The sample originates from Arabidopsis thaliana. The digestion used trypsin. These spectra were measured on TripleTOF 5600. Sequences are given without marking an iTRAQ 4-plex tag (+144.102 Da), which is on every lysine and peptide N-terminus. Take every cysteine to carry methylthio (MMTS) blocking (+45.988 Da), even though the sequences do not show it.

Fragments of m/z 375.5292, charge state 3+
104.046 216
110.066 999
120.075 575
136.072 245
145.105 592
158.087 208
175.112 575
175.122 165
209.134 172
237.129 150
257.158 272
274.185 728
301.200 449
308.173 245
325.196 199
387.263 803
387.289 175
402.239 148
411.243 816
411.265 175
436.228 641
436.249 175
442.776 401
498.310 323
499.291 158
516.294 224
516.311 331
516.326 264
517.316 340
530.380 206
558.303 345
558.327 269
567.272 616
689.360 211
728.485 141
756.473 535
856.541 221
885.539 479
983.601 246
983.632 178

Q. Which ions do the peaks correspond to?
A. y1 175.122 | y2 274.185 | y3 411.243 | y5 689.360 | b1 308.173 | b2 436.228 | b3 567.272 | y2-NH3 257.158

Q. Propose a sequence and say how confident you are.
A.
1. YQMFHVR	99%

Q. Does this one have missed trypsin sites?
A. Count: 0.